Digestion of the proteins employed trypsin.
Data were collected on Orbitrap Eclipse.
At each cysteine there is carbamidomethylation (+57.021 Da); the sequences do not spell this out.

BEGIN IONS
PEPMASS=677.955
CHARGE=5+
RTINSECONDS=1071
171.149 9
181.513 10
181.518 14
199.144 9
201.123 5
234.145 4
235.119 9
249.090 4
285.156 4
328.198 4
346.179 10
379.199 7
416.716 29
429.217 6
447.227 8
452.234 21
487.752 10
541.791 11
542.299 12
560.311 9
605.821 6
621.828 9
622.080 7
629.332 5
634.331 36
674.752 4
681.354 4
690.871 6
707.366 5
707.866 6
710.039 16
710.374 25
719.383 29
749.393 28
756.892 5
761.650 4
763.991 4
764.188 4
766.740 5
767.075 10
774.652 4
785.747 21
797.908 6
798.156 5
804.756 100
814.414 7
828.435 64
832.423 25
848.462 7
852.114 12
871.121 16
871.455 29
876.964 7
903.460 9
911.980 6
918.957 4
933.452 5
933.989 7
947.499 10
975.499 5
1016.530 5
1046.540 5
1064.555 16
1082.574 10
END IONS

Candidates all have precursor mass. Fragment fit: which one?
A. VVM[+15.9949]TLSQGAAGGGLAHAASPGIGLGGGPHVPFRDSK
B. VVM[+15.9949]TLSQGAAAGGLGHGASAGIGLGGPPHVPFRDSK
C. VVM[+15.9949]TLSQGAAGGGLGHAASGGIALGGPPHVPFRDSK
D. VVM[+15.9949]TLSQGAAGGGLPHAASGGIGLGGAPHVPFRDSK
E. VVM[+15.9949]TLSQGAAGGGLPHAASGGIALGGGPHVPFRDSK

The answer is D.

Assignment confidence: secure
Identified fragments: a2 at 171.149 | b2 at 199.144 | LS internal at 201.123 | y2 at 234.145 | PH internal at 235.119 | M[+15.9949]T internal at 249.090 | GGGL internal at 285.156 | b3 at 346.179 | b4-H2O at 429.217 | b4 at 447.227 | y9^2 at 541.791 | b5-H2O at 542.299 | b5 at 560.311 | y11^2 at 605.821 | b6-H2O at 629.332 | y12^2 at 634.331 | y13^2 at 690.871 | y22^3 at 710.039 | y14-H2O^2 at 710.374 | y14^2 at 719.383 | y6 at 749.393 | y24^3 at 766.740 | y24^3 isotope at 767.075 | y25^3 at 785.747 | y26^3 at 804.756 | b8-H2O at 814.414 | y27^3 at 828.435 | b8 at 832.423 | y7 at 848.462 | y28^3 at 852.114 | y29^3 at 871.121 | y29^3 isotope at 871.455 | b9 at 903.460 | y19^2 at 911.980 | y20^2 at 947.499 | y22^2 at 1064.555 | y9 at 1082.574